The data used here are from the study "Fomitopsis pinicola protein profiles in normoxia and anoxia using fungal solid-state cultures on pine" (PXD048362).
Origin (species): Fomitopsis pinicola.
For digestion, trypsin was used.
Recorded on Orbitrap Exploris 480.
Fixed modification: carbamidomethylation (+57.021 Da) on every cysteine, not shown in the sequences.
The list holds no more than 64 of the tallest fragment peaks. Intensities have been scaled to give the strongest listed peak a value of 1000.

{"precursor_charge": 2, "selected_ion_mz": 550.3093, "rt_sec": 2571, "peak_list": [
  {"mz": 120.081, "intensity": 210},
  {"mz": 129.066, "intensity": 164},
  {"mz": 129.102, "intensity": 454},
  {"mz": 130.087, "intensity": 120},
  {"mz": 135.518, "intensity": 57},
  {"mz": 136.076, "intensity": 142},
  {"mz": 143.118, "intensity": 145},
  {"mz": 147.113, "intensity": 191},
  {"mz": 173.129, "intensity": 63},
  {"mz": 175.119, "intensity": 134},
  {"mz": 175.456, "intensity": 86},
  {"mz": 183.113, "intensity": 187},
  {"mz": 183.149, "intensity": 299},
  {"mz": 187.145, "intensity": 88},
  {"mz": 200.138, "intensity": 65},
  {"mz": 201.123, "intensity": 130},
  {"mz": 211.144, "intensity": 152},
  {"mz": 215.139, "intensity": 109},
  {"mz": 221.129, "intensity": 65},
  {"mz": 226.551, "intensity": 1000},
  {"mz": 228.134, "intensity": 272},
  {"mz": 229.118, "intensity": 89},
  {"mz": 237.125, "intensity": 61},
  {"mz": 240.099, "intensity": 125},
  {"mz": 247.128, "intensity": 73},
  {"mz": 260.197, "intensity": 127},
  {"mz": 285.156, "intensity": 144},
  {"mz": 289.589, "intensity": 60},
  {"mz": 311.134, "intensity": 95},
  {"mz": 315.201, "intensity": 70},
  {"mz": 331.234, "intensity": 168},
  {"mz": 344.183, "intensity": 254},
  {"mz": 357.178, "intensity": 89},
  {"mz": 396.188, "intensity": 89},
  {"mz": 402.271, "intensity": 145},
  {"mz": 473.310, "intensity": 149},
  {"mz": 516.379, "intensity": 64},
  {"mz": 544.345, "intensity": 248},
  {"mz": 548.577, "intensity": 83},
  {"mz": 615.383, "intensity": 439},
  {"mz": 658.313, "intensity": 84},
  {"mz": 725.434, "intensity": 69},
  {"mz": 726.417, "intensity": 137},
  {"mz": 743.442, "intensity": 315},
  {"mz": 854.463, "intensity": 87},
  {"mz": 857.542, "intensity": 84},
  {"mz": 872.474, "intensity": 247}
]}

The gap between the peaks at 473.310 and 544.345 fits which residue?
Observed 71.035, residue mass 71.037, matched to alanine (A).

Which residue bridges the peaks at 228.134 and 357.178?
They sit 129.044 apart, and that matches glutamate (E) (residue mass 129.043).

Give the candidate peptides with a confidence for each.
GAVEQAAAAALK - 99%

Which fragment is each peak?
129.10 -> y1-H2O, 615.38 -> y7, 743.44 -> y8, 228.13 -> b3, 544.35 -> y6, 147.11 -> y1, 331.23 -> y3, 129.07 -> b2, 473.31 -> y5, 402.27 -> y4, 285.16 -> AAAA internal, 726.42 -> y8-NH3, 260.20 -> y2, 130.09 -> y1-NH3, 357.18 -> b4, 200.14 -> a3

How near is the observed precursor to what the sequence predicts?
By calculation the m/z is 550.3089, which means an error of +0.7 ppm.